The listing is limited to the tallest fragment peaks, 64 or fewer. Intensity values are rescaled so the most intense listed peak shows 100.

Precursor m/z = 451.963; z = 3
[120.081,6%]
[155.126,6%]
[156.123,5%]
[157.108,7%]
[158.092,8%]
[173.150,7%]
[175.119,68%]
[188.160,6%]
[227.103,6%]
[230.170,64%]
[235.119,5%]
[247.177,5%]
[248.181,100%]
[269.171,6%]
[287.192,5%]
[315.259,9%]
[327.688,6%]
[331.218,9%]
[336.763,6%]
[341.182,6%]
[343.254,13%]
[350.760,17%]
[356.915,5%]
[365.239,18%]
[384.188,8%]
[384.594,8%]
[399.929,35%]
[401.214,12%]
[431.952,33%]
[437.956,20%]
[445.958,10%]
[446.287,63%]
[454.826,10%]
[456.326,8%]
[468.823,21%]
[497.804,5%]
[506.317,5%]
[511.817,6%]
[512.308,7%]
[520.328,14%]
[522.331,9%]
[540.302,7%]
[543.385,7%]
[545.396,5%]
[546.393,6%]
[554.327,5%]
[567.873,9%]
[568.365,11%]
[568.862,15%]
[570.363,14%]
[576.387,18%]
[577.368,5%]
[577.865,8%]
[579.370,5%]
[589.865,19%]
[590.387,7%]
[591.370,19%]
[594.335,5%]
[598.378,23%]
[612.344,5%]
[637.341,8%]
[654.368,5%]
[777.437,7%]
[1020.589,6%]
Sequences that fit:
1. (+229.16)-IK(+229.16)PRPER: 80%
Precursor neutral mass: 1352.867 Da
Matched peaks:
mz,ion
157.108,y(1)-H2O
158.092,y(1)-NH3
175.119,y(1)
230.170,intact tag
315.259,a(1)
327.688,y(5)^2
343.254,b(1)
350.760,b(2)^2
384.188,y(3)-NH3
401.214,y(3)
445.958,precursor-H2O^3
446.287,precursor-NH3^3
468.823,b(4)-NH3^2
497.804,y(6)-NH3^2
506.317,y(6)^2
590.387,b(6)^2
637.341,y(5)-NH3
654.368,y(5)

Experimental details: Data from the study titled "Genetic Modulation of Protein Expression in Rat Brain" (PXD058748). The sample derives from Rattus norvegicus. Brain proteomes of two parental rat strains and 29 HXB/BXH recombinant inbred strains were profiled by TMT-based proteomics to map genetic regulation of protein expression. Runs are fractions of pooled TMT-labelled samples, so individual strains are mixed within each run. Experimental condition: material: whole brain. The digesting enzyme was trypsin. Fragmentation by HCD; spectra measured on Orbitrap Fusion.